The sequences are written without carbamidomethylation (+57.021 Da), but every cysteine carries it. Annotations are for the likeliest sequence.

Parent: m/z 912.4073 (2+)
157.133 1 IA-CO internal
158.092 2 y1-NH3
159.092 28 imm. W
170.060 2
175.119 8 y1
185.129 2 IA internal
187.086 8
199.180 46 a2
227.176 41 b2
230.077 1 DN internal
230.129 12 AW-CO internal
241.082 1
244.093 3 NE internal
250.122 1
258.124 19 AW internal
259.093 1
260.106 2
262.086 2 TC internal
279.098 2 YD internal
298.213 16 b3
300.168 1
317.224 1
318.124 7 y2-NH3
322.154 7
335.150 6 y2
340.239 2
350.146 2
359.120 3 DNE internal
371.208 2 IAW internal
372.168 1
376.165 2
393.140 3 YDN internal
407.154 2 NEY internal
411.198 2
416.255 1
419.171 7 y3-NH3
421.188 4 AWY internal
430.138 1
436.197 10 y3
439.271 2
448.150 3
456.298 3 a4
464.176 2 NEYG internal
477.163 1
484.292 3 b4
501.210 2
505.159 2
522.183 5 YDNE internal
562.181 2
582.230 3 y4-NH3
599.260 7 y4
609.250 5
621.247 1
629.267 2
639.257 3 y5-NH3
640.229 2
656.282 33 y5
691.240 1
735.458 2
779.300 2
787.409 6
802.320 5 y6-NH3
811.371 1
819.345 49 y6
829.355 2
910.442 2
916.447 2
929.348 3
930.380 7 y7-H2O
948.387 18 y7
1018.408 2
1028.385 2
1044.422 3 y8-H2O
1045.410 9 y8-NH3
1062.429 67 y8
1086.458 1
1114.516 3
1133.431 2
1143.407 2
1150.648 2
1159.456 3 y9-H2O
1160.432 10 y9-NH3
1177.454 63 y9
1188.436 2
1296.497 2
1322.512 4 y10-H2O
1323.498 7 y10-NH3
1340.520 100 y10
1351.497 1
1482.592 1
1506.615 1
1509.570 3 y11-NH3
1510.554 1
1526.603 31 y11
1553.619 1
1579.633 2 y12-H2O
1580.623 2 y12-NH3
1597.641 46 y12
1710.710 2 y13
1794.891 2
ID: LIAWYDNEYGYTCR
Chance of being right: 0.99
Other candidates: none found
Formula: C83H114N20O25S
Precursor mass error: +0.9 ppm
Precursor neutral mass: 1822.800 Da
Order taken from the database: none
Another precursor seems to contribute: AYHEQLSVGEITNACFEPANQMVK, charge 3, m/z 912.76; its peaks: b3 372.168, b4 501.210, b5 629.267, y7 787.409, b10 1114.516

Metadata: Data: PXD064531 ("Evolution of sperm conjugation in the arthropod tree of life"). Sample details: organism: Cuerna striata; material: spermatostyles (pooled from several males); extract: SDS-PAGE gel slice, in-gel tryptic digest; fraction: gel slice 2. Cleavage enzyme: trypsin. The instrument was Orbitrap Fusion Lumos.